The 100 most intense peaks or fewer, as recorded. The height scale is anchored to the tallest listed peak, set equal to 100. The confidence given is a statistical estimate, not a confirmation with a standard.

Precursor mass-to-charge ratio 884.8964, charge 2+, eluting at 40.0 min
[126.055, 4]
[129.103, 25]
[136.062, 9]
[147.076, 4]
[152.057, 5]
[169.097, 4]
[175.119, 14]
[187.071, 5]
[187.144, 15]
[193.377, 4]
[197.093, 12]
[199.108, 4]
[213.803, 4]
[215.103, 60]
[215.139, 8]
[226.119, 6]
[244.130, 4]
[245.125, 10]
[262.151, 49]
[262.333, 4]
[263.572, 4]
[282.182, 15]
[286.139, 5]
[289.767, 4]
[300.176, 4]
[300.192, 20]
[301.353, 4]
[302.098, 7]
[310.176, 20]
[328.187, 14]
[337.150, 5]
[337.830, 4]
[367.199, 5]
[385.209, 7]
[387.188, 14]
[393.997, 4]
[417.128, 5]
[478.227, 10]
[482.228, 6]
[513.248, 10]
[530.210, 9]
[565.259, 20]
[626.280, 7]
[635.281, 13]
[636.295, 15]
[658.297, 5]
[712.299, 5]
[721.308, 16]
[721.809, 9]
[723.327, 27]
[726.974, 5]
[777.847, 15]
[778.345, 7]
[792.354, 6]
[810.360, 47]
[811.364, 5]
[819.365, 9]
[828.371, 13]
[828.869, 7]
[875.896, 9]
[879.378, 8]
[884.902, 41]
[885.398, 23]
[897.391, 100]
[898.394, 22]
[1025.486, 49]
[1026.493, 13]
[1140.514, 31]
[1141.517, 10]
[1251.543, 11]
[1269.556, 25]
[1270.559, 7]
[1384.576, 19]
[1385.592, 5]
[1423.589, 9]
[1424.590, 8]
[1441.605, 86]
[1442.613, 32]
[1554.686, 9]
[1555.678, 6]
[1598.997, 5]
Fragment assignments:
175.119 y1
187.144 TL-CO internal
197.093 b2-H2O
215.103 b2
215.139 TL internal
244.130 DK internal
245.125 y2-NH3
262.151 y2
286.139 LGD internal
300.192 a3
302.098 GDE internal
310.176 b3-H2O
328.187 b3
367.199 b4-H2O
385.209 b4
387.188 TLGD internal
417.128 GDED internal
478.227 y4
482.228 b5-H2O
513.248 y10++
565.259 y5
626.280 y12-H2O++
635.281 y12++
636.295 y6
712.299 y14-H2O++
721.308 y14++
721.809 y14++ iso1
723.327 y7
777.847 y15++
778.345 y15++ iso1
792.354 y8-H2O
810.360 y8
811.364 y8 iso1
819.365 y16-H2O++
828.371 y16++
828.869 y16++ iso1
875.896 precursor-H2O++
879.378 y9-H2O
884.902 precursor++
885.398 precursor++ iso1
897.391 y9
898.394 y9 iso1
1025.486 y10
1026.493 y10 iso1
1140.514 y11
1141.517 y11 iso1
1251.543 y12-H2O
1269.556 y12
1270.559 y12 iso1
1384.576 y13
1423.589 y14-H2O
1424.590 y14-H2O iso1
1441.605 y14
1442.613 y14 iso1
1554.686 y15
1555.678 y15 iso1
Possible peptides: {"(ac)-ATLGDEDKSSSASSESR": "very high, 99%"}
Modifications: acetylation on the N-terminus; Molecular formula: C68H113N21O34; Monoisotopic mass: 1767.7759 Da; Share of listed intensity explained: 87%; Cleavages seen: 15 of 16; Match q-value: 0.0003; Observed mass: 1767.778 Da; Order not fixed by the main ion series: S14-E15

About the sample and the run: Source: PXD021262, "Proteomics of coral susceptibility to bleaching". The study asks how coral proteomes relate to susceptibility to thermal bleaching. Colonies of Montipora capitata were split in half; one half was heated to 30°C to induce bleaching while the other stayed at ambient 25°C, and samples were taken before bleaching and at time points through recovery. Sample details: organism: Montipora capitata; material: coral tissue and skeletal matrix. Protein cleavage by trypsin. Instrument: Q Exactive, HCD.